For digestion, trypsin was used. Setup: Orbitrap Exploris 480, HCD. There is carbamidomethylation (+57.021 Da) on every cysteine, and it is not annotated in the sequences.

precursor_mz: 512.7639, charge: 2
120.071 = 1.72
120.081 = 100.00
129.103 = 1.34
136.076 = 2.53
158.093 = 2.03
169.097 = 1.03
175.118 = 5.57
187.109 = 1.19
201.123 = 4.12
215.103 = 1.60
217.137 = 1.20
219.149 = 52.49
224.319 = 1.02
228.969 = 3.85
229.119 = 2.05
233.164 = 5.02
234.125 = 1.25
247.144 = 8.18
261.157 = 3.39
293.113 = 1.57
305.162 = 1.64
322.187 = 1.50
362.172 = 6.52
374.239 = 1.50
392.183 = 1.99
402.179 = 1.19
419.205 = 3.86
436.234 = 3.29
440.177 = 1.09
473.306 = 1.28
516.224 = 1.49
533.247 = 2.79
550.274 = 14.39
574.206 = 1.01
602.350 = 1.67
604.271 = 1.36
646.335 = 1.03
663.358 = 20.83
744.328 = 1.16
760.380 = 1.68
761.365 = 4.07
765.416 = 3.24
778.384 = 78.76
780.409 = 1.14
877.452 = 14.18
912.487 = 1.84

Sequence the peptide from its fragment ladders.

The uncharged mass of the precursor at m/z 512.7639 (2+) is 1023.513 Da.

y ions: C-terminus first, starting mass water plus a proton (19.018):
y1 175.118: +156.100 = R
y2 322.187: +147.069 = F
y3 436.234: +114.047 = N
y4 550.274: +114.040 = N
y5 663.358: +113.084 = L/I
y6 778.384: +115.026 = D
y7 877.452: +99.068 = V
From: last y ion; to: whole peptide (MH+); difference: 147.07 = F

Stepping through the b ions from the N-terminus, beginning from a proton (1.007):
b2 247.144: +246.137 = a gap that fits F + V (order open)
b3 362.172: +115.028 = D

Calculated mass 1023.514 Da; matched peptide FVDINNFR. The masses do not tell L from I, so that choice is not read from the ladders.

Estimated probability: 0.99
Ions assigned: imm(F) 120.081, y1-NH3 158.093, y1 175.118, VD-CO internal 187.109, DI-CO internal 201.123, VD internal 215.103, a2 219.149, DI internal 229.119, b2 247.144, y2-NH3 305.162, y2 322.187, b3 362.172, y3-NH3 419.205, y3 436.234, y4-NH3 533.247, y4 550.274, y5-NH3 646.335, y5 663.358, y6-H2O 760.380, y6 778.384, y7 877.452